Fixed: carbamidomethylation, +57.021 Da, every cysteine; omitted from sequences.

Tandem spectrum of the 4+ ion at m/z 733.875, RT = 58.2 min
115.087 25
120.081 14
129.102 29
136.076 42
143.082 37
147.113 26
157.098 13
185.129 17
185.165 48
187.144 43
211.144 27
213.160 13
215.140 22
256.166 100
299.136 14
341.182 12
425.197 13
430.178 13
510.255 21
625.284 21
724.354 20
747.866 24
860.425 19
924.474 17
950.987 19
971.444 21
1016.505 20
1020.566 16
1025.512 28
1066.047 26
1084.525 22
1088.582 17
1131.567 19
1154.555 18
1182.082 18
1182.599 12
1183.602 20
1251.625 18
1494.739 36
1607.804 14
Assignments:
y1 +K: 147.11
y4 +AYE: 510.26
y5 +D: 625.28
y6 +V: 724.35
y8 +SL: 924.47
y9 +T: 1025.51
y10 +E: 1154.56
y13 +PDK: 1494.74
y13++: 747.87
y14 +L: 1607.80
y17++ +GHV: 950.99
y18++ +M: 1016.51
y19++ +V: 1066.05
y20++ +M: 1131.57
y21++ +T: 1182.08
b2 +AA: 143.08
b3 +L: 256.17
y1-H2O: 129.10
a2: 115.09
VG internal: 157.10
AL internal: 185.13
LV-CO internal: 185.17
LP internal: 211.14
LV internal: 213.16
PDK internal: 341.18
VMGH internal: 425.20
immonium Y: 136.08
Match: AALVGGTTMVMGHVLPDKETSLVDAYEK [confident, 99%]
Modifications: none
Calculated mass: 2931.4722 Da
Backbone bonds with an ion: 16 of 27
Neutral mass: 2931.471 Da

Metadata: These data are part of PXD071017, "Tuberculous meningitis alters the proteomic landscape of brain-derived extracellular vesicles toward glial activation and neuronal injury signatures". The sample was taken from Oryctolagus cuniculus. Conditions of this sample: material: brain-derived extracellular vesicles. Proteolytic enzyme: trypsin. The peptides were measured on Orbitrap Exploris 240.